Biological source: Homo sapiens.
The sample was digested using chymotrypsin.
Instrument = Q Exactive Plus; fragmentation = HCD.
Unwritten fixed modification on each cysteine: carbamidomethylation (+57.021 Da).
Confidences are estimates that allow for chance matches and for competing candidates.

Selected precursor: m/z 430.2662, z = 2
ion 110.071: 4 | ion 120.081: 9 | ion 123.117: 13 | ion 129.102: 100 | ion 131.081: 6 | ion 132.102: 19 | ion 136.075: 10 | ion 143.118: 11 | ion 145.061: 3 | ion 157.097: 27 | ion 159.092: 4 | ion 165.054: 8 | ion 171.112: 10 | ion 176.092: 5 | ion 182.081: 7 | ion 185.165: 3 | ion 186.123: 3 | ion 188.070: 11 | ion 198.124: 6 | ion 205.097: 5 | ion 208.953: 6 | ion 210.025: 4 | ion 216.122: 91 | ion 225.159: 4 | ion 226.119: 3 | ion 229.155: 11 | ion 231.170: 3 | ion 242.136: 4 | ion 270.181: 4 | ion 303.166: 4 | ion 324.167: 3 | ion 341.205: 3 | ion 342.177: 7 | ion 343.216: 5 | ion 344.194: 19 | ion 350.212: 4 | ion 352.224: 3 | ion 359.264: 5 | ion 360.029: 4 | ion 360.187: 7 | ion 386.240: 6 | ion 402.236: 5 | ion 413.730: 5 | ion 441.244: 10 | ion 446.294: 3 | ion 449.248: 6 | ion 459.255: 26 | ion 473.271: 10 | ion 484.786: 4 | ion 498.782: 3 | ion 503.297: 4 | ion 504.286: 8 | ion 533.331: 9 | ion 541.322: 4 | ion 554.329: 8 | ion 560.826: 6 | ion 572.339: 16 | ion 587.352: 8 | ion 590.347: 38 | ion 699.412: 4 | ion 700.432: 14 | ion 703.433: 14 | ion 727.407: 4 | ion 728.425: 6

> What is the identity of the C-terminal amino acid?
Residue: leucine or isoleucine (L/I).

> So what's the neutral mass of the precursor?
858.518 Da = 2 × (m/z − 1.00728).

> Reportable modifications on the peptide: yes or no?
Modifications to report: none.

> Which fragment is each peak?
129.10 a(2), 590.35 y(6), 157.10 b(2), 132.10 y(1), 572.34 y(6)-H2O, 700.43 a(8), 703.43 y(7), 533.33 y(5), 360.19 int(GSSK), 728.43 b(8), 343.22 y(7)-H2O++, 359.26 y(3), 402.24 int(SSKV), 303.17 int(SSK), 270.18 b(3), 352.22 y(7)++, 446.29 y(4), 231.17 y(2)

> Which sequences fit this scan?
* GVLGSSKVL | 99%

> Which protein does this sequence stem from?
1-acyl-sn-glycerol-3-phosphate acyltransferase gamma (AGPAT3, Q9NRZ7), residues 113 to 121.